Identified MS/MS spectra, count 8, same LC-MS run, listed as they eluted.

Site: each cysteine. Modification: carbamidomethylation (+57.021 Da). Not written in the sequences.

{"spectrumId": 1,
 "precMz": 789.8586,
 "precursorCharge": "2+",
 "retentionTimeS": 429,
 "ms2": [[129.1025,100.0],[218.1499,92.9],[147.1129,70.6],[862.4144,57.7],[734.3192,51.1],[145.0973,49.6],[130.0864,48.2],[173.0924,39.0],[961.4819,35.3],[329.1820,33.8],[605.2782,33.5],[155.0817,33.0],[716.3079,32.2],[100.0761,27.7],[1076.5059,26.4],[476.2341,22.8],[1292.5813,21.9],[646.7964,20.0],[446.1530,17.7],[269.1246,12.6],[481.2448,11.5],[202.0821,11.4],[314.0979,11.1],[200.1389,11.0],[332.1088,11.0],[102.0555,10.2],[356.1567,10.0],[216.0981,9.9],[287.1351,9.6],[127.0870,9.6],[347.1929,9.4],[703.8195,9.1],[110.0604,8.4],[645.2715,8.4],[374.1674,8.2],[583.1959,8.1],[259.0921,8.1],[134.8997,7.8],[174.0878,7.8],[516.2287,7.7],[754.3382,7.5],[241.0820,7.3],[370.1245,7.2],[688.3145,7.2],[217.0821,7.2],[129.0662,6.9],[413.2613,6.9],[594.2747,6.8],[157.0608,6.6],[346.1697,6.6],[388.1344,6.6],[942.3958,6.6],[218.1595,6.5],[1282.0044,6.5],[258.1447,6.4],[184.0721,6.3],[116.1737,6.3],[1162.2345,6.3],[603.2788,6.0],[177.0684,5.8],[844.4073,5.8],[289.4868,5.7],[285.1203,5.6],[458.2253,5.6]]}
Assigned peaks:
102.0555  immonium E
129.1025  y_1-H2O
130.0864  y_1-NH3
145.0973  a_2
147.1129  y_1
155.0817  b_2-H2O
173.0924  b_2
174.0878  int(NS-CO)
184.0721  int(NS-H2O)
200.1389  y_2-H2O
202.0821  int(NS)
216.0981  int(TN)
217.0821  int(SE)
218.1499  y_2
241.0820  int(EE-H2O)
258.1447  int(KE)
259.0921  int(EE)
269.1246  b_3-H2O
287.1351  b_3
314.0979  int(SED-H2O)
329.1820  y_3-H2O
332.1088  int(SED)
346.1697  a_4
347.1929  y_3
356.1567  b_4-H2O
370.1245  int(EEE-H2O)
374.1674  b_4
388.1344  int(EEE)
446.1530  int(NSED)
458.2253  y_4-H2O
476.2341  y_4
481.2448  y_8++
516.2287  int(KEEE)
594.2747  y_10-H2O++
603.2788  y_10++
605.2782  y_5
646.7964  y_11++
703.8195  y_12++
716.3079  y_6-H2O
734.3192  y_6
754.3382  y_13++
844.4073  y_7-H2O
862.4144  y_7
961.4819  y_8
1076.5059  y_9
1292.5813  y_11
Leading candidate: ATNSEDVKEEEEAK
Reliability: 99%
Other possibilities: -
Precursor error: -1.9 ppm
Intensity explained: 87%
Organism: Mus musculus

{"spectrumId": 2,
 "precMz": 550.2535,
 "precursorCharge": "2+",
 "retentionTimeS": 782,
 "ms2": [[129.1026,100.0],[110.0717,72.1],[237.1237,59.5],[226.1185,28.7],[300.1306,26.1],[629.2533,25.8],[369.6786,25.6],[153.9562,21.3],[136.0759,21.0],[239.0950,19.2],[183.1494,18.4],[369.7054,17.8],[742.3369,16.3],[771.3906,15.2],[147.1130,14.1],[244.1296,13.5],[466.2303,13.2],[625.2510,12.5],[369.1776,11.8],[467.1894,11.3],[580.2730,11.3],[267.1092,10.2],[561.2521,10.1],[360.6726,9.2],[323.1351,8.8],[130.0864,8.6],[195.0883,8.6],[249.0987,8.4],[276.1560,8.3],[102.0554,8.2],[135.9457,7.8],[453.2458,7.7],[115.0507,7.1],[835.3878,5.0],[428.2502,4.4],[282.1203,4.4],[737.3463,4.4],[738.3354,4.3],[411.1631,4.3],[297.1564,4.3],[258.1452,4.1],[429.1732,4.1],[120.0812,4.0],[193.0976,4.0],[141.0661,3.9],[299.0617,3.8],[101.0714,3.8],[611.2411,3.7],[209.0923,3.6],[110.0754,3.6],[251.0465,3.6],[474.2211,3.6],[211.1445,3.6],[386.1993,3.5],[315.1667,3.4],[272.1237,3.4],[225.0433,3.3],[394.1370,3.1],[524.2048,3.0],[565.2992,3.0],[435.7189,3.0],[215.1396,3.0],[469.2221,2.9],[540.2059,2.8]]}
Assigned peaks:
102.0554  immonium E
129.1026  y_1-H2O
130.0864  y_1-NH3
136.0759  immonium Y
147.1130  y_1
237.1237  a_2
258.1452  y_2-H2O
276.1560  y_2
474.2211  y_4-CH4SO
561.2521  y_5-CH4SO
625.2510  y_5
738.3354  y_6
771.3906  y_7-CH4SO
835.3878  y_7
Leading candidate: TYPISM(ox)DEK
Reliability: 99%
Other possibilities: -
Precursor error: +1.9 ppm
Intensity explained: 36%
Organism: Mus musculus

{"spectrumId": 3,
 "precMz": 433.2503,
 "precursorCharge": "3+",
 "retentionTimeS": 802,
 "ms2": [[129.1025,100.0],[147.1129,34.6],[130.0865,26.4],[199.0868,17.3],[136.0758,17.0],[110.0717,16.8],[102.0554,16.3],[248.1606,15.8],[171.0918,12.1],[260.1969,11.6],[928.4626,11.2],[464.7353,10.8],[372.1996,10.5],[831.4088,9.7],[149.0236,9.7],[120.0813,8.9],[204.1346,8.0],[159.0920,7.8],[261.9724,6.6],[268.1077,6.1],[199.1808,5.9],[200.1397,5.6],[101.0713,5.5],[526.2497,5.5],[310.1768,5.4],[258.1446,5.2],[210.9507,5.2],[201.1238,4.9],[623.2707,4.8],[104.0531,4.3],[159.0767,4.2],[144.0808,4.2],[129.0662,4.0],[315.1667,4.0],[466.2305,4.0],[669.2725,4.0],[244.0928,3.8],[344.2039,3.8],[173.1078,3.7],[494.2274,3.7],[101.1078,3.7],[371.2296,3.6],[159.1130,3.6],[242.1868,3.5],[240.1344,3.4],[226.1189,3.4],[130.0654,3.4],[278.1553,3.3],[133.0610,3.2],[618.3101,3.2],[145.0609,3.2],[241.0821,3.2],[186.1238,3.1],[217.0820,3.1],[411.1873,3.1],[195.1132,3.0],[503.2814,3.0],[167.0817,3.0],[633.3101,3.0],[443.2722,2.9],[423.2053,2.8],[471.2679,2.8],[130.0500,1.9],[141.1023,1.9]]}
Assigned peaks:
101.1078  immonium K
102.0554  immonium E
129.1025  y_1-H2O
130.0865  y_1-NH3
147.1129  y_1
242.1868  b_2
260.1969  y_2
371.2296  y_3-H2O
411.1873  int(PPTD)
464.7353  y_8++
633.3101  y_5
669.2725  int(PPTDEE)
831.4088  y_7
928.4626  y_8
Leading candidate: LKKPPTDEELK
Reliability: 99%
Other possibilities: -
Precursor error: +0.1 ppm
Intensity explained: 46%
Organism: Mus musculus

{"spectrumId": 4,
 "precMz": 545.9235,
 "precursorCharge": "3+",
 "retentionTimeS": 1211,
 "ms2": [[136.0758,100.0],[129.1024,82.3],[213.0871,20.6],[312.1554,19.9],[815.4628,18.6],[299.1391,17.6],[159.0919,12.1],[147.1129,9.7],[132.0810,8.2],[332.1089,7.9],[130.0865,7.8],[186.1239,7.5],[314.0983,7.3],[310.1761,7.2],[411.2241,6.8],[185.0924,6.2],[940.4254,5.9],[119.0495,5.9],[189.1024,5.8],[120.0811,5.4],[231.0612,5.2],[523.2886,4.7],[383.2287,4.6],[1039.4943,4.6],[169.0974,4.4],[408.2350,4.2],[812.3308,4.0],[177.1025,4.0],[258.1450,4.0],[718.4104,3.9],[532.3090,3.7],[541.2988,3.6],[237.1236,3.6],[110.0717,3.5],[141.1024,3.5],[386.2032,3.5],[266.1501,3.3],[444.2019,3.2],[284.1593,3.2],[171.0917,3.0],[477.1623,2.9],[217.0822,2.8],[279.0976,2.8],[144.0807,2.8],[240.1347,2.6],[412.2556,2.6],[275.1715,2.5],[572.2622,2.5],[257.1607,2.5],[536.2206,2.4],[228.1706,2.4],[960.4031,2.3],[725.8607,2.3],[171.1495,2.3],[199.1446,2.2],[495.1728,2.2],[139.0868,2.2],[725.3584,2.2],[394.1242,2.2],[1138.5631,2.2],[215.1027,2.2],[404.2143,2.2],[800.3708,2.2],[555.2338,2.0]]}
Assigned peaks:
129.1024  y_1-H2O
130.0865  y_1-NH3
136.0758  immonium Y
147.1129  y_1
257.1607  y_2-H2O
258.1450  y_2-NH3
266.1501  int(PSV-H2O)
275.1715  y_2
284.1593  int(PSV)
299.1391  a_2
314.0983  int(DDT-H2O)
332.1089  int(DDT)
386.2032  y_3-H2O
394.1242  int(YDD)
404.2143  y_3
408.2350  y_7++
412.2556  int(PSVK)
495.1728  int(YDDT)
532.3090  y_4
541.2988  int(PSVKE)
718.4104  y_6
815.4628  y_7
Leading candidate: YYDDTYPSVKEQK
Reliability: 99%
Other possibilities: -
Precursor error: +1.4 ppm
Intensity explained: 59%
Organism: Mus musculus
Probably co-isolated: GKPDVVVKEDEEYK [z=3] - b_2 186.1239, y_2 310.1761, y_6 812.3308, y_7 940.4254, y_8 1039.4943, y_9 1138.5631

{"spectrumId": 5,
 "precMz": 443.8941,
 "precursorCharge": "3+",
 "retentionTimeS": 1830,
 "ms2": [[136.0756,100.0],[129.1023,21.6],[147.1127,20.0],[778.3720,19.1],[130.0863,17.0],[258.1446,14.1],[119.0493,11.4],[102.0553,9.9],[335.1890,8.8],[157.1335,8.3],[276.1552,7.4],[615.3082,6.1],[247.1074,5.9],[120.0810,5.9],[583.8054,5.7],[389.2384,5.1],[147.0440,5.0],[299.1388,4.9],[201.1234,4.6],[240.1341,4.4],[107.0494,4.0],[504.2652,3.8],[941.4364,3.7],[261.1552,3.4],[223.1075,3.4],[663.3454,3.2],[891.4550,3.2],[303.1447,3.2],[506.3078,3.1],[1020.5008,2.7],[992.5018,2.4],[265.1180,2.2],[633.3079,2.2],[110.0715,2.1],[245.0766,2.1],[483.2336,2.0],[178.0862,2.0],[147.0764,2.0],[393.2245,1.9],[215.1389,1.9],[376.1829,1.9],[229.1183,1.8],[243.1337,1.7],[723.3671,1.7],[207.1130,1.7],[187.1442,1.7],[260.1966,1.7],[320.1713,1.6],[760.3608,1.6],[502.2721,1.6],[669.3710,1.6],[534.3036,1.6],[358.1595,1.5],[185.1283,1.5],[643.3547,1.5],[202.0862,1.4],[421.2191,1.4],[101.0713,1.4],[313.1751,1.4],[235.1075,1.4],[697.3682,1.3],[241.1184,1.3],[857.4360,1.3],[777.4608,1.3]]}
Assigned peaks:
102.0553  immonium E
129.1023  y_1-H2O
130.0863  y_1-NH3
136.0756  immonium Y
147.1127  y_1
187.1442  int(TL-CO)
201.1234  int(DI-CO)
215.1389  int(TL)
229.1183  int(DI)
243.1337  int(LE)
245.0766  int(ED)
258.1446  y_2-H2O
276.1552  y_2
299.1388  a_2
320.1713  int(YR)
358.1595  int(LED)
389.2384  y_3
421.2191  int(YRT)
483.2336  b_3
502.2721  y_8++
504.2652  y_4
534.3036  int(YRTL)
583.8054  y_9++
633.3079  y_5
669.3710  a_5
697.3682  b_5
941.4364  b_7
Leading candidate: YYRTLEDIEK
Reliability: 99%
Other possibilities: -
Precursor error: -0.6 ppm
Intensity explained: 64%
Organism: Mus musculus

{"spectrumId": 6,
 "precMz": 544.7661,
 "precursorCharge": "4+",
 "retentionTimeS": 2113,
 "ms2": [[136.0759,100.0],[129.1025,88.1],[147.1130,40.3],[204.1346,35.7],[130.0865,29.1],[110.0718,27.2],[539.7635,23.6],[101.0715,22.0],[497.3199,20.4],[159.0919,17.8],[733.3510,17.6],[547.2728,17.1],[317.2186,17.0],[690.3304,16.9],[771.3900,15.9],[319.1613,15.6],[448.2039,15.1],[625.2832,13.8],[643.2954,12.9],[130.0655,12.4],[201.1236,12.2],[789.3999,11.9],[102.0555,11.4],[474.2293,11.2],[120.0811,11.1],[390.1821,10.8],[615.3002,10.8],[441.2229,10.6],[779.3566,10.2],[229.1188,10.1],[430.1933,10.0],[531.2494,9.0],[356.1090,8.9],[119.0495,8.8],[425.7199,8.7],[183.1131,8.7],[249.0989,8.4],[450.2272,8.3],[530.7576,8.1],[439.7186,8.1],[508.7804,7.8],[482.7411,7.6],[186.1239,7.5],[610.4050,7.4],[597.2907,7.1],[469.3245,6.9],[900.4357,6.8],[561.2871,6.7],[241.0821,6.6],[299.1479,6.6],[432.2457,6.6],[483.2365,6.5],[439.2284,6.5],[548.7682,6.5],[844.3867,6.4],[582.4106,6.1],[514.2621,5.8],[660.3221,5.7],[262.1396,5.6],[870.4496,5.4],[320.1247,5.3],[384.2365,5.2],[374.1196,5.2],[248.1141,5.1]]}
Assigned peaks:
101.0715  a_1
102.0555  immonium E
110.0718  immonium H
129.1025  y_1-H2O
130.0865  y_1-NH3
136.0759  immonium Y
147.1130  y_1
186.1239  y_2-H2O
201.1236  int(VE-CO)
204.1346  y_2
229.1188  int(VE)
248.1141  b_2-H2O
249.0989  b_2-NH3
317.2186  y_3
356.1090  int(EED-H2O)
374.1196  int(EED)
390.1821  b_7-NH3++
432.2457  y_4
439.2284  b_8-H2O++
439.7186  b_8-NH3++
450.2272  y_8-H2O++
482.7411  b_9-H2O++
483.2365  b_9-NH3++
539.7635  b_10-H2O++
548.7682  b_10++
561.2871  y_5
625.2832  b_5-NH3
690.3304  y_6
771.3900  y_7-H2O
779.3566  b_7-NH3
789.3999  y_7
900.4357  y_8-NH3
Leading candidate: QHGRYPGVSNYQVEEDIGK
Reliability: 90%
Other possibilities: -
Precursor error: +0.4 ppm
Intensity explained: 65%
Organism: Mus musculus

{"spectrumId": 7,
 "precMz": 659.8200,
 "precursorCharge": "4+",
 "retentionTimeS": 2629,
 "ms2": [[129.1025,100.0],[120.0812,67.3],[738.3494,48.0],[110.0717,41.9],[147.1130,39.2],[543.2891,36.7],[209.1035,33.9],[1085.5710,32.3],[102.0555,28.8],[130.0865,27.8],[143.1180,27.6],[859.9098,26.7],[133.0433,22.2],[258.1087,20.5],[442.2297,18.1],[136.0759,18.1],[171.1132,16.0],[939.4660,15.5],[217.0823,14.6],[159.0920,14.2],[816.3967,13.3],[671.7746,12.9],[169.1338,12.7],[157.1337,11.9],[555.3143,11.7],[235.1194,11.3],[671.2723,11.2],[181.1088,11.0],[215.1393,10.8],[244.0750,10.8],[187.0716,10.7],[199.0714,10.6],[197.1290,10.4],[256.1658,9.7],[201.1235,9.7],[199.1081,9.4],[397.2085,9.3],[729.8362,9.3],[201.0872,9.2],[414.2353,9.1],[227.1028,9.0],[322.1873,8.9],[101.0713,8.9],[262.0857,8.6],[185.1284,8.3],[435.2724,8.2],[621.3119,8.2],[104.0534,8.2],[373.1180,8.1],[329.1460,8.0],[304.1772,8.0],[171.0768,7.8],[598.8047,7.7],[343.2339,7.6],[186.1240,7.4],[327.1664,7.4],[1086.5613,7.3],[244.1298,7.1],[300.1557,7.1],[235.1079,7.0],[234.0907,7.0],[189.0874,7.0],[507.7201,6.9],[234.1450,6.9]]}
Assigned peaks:
101.0713  immonium Q
102.0555  immonium E
120.0812  immonium F
129.1025  y_1-H2O
130.0865  y_1-NH3
133.0433  immonium C(cam)
143.1180  a_2
147.1130  y_1
171.1132  b_2
244.1298  int(SGV)
256.1658  int(AAL)
258.1087  int(GEA)
300.1557  b_3
329.1460  int(GEAA)
414.2353  a_5
442.2297  b_5
543.2891  y_10++
555.3143  b_6
598.8047  y_11-H2O++
729.8362  y_13-NH3++
738.3494  y_13++
816.3967  y_15++
859.9098  y_16++
1085.5710  y_10
Leading candidate: LGEAALFSESGVCTEPEERGQGGKK
Reliability: 90%
Other possibilities: -
Precursor error: -1.5 ppm
Intensity explained: 57%

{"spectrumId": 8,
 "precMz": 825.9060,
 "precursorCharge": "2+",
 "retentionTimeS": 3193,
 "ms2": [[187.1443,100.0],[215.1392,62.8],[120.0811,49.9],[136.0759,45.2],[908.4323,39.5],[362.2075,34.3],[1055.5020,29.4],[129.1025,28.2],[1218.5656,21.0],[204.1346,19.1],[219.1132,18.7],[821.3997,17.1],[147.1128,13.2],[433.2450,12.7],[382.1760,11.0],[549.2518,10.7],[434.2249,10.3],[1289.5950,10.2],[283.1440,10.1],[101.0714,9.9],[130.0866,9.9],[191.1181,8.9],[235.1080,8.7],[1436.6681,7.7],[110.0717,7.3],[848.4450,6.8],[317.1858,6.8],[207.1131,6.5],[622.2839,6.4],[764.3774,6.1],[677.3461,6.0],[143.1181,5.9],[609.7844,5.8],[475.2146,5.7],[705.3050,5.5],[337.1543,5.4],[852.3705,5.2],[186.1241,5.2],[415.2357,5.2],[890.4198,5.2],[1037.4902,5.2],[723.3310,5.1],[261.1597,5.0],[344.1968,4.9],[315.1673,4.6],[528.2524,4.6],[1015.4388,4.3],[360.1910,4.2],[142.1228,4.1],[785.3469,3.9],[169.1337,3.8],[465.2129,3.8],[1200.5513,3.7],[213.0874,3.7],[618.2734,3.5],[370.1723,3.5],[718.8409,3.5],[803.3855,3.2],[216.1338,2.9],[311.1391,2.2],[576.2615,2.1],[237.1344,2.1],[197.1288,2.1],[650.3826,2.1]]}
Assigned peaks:
120.0811  immonium F
129.1025  y_1-H2O
130.0866  y_1-NH3
136.0759  immonium Y
147.1128  y_1
186.1241  y_2-H2O
187.1443  a_2
191.1181  int(FA-CO)
197.1288  b_2-H2O
204.1346  y_2
207.1131  int(AY-CO)
215.1392  b_2
216.1338  int(SK)
219.1132  int(FA)
235.1080  int(AY)
261.1597  int(IF)
283.1440  int(YF-CO)
311.1391  int(YF)
315.1673  y_3-H2O
344.1968  b_3-H2O
360.1910  int(SGSK)
362.2075  b_3
382.1760  int(FAY)
415.2357  b_4-H2O
433.2450  b_4
434.2249  y_4
528.2524  y_10++
549.2518  y_5
609.7844  y_11++
677.3461  y_6
718.8409  y_13++
764.3774  y_7
803.3855  y_8-H2O
821.3997  y_8
890.4198  y_9-H2O
908.4323  y_9
1037.4902  y_10-H2O
1055.5020  y_10
1200.5513  b_11-NH3
1218.5656  y_11
1289.5950  y_12
1436.6681  y_13
Leading candidate: TIFAYFSGSKDTEGK
Reliability: 99%
Other possibilities: -
Precursor error: +2.3 ppm
Intensity explained: 86%
Organism: Mus musculus

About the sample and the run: The sample was sourced from Mus musculus. Sample conditions: fraction: SAX fraction pH 3. Digestion: trypsin. Fragmentation mode: HCD.